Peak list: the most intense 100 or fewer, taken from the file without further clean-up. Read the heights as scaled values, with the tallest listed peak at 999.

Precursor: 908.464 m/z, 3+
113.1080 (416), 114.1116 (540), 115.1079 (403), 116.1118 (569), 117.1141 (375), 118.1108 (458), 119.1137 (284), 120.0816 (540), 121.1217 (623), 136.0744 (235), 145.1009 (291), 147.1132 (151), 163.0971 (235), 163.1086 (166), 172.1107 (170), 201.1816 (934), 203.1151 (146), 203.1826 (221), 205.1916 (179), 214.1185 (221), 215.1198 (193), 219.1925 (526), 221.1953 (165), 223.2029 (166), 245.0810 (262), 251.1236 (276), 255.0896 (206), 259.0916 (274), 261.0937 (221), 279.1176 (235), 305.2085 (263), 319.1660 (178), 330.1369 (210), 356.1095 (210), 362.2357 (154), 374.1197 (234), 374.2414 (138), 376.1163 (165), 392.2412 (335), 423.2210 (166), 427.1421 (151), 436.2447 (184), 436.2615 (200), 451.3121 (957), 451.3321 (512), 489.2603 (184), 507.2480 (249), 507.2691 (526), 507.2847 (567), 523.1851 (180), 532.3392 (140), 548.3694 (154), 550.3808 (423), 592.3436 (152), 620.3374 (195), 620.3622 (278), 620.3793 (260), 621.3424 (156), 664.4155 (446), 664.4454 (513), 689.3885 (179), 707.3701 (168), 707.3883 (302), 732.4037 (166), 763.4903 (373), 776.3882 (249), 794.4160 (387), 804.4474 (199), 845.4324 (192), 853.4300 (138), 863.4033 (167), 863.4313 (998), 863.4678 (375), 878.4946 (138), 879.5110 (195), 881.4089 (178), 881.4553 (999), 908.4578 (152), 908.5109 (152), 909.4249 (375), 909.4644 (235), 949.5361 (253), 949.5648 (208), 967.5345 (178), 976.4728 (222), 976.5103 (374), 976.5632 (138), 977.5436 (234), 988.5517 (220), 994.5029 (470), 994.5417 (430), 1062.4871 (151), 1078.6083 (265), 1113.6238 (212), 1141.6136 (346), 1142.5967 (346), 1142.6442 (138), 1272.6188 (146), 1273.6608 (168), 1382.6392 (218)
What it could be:
  [iTRAQ8plex]-SDLSSSIFMEDEEADVNVK[iTRAQ8plex] (0.99)
Mods: an iTRAQ 8-plex tag on the N-terminus and an iTRAQ 8-plex tag on K19 | Formula: C102[13C]14H187N27[15N]2O43S | Explained intensity: 42% | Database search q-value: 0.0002 | Protein: tyrosine--tRNA ligase (Ahy_A02g005636, A0A445E7G1) | Protein's organism: Arachis hypogaea | Neutral mass: 2722.370 Da | Stretches of unproven order: M9-E12, A14-D15, V16-N17
Peak annotations:
b6	881.46
b6-H2O	863.43
y1	451.31
reporter ion	121.12
reporter ion	116.11
reporter ion	114.11
b2	507.27
reporter ion	118.11
b7	994.54
y2	550.38
reporter ion	113.11
reporter ion	115.11
b5	794.42
reporter ion	117.11
b7-H2O	976.51
y4	763.49
b8	1141.61
b1	392.24
b4	707.39
reporter ion	119.11
b3	620.36
y7	1078.61
internal EDE	374.12
internal EDE-H2O	356.11
y6	949.56
b2-H2O	489.26
internal FMED	523.19
b4-H2O	689.39
internal MED	376.12
precursor³⁺	908.46

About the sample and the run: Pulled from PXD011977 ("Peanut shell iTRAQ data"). Sample origin: Arachis hypogaea. The proteins had been digested by trypsin. The spectra were recorded on TripleTOF 5600.